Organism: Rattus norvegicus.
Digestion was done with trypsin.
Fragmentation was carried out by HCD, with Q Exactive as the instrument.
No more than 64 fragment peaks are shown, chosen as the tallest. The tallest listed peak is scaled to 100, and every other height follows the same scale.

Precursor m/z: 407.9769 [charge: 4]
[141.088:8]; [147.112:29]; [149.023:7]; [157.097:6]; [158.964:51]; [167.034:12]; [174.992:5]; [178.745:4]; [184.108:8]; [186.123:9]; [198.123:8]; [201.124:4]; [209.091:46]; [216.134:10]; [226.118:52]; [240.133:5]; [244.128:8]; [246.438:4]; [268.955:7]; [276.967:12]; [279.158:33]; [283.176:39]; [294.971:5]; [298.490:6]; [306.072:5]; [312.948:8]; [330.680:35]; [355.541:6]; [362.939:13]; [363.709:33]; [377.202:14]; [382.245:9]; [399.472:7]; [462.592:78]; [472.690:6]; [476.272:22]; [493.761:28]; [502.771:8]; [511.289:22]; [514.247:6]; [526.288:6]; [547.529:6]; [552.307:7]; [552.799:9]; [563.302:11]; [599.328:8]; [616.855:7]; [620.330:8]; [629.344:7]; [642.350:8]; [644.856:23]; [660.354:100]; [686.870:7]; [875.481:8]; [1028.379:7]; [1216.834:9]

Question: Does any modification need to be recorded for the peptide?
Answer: No modification to report.

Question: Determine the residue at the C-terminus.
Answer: K, lysine.

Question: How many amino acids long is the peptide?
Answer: It has 15 residues.

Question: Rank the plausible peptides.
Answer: DKPGKVESKPSVTEK
P(correct): 0.99
Other candidates: none

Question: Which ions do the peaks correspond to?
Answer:
- 147.112: y(1)
- 186.123: int(GK)
- 201.124: int(VT)
- 216.134: a(2)
- 226.118: b(2)-H2O
- 244.128: b(2)
- 283.176: int(KPG)
- 330.680: y(6)++
- 377.202: y(3)
- 382.245: int(PGKV)
- 462.592: y(13)+++
- 476.272: y(4)
- 493.761: y(9)-H2O++
- 502.771: y(9)++
- 511.289: int(PGKVE)
- 514.247: int(PSVTE)
- 563.302: y(5)
- 642.350: y(6)-H2O
- 644.856: y(12)++
- 660.354: y(6)
- 875.481: y(8)